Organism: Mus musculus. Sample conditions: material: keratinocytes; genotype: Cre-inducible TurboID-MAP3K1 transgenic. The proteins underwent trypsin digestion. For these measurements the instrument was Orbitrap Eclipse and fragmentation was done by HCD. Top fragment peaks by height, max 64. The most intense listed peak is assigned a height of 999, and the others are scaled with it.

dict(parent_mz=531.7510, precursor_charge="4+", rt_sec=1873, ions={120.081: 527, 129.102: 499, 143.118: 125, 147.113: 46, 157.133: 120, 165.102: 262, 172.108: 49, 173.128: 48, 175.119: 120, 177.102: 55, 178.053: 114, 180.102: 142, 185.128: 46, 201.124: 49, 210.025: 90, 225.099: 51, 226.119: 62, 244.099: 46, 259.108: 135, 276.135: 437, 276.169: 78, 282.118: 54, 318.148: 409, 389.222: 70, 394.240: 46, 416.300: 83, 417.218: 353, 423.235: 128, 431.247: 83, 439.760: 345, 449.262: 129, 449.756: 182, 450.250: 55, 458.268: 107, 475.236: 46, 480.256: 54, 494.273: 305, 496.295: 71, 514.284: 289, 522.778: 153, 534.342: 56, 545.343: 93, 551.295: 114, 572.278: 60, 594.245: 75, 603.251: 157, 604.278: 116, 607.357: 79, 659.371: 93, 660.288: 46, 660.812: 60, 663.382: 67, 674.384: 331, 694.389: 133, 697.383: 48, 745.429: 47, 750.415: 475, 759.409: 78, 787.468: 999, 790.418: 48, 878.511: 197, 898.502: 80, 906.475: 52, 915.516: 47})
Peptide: (cam)-SHFEC(cam)EKETPQSLAFTR (confidence 20%); or SH(cam)FEC(cam)EKETPQSLAFTR (confidence 15%); or SHFE(cam)C(cam)EKETPQSLAFTR (confidence 10%); or SHFEC(cam)E(cam)KETPQSLAFTR (confidence 10%); or anything else (confidence 45%)
Positional isomers that this scan does not fully resolve.
Identified fragments for the first candidate:
mz,ion
120.081,F immonium
175.119,y1
276.169,y2
282.118,b2
423.235,y3
494.273,y4
594.245,b9-18(2+)
603.251,b9(2+)
607.357,y5
694.389,y6